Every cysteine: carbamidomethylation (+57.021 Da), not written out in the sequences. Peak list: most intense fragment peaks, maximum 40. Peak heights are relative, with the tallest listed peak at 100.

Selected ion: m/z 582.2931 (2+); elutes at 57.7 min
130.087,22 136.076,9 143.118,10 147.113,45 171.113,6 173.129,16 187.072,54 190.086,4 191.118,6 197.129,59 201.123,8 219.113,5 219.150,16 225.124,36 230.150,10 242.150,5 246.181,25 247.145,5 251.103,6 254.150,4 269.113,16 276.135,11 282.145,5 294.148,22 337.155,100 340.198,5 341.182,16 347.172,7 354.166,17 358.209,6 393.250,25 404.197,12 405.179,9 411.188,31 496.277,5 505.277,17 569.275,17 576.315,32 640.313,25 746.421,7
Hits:
1) (pyro)-QLEGLAFQM(ox)K | secure, 99%
Modified residues: cyclisation to pyroglutamate on the N-terminus and oxidation on M9
Elemental formula: C52H82N12O16S
Monoisotopic mass: 1162.5692 Da
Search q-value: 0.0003
Source protein: Apolipoprotein A-IV (APOA4, F6RZ27)
Location: 240-249
Order not fixed by the main ion series: Q1-L2, F7-Q8
Interpreted peaks:
197.129 → a2
147.113 → y1
225.124 → b2
576.315 → y5-CH4SO
411.188 → b4
640.313 → y5
294.148 → y2
130.087 → y1-NH3
354.166 → b3
505.277 → y4-CH4SO
569.275 → y4
404.197 → y3-H2O
230.150 → y2-CH4SO
405.179 → y3-NH3
746.421 → y7-CH4SO
347.172 → int(AFQ)
358.209 → y3-CH4SO
242.150 → int(GLA)

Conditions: The material is from Equus caballus. Experimental condition: material: synovial fluid; health: healthy; collection: post mortem, abattoir; extract: ProteoMiner low-abundance protein enrichment, on-bead tryptic digest. Digestion: trypsin. The instrument used was Q Exactive.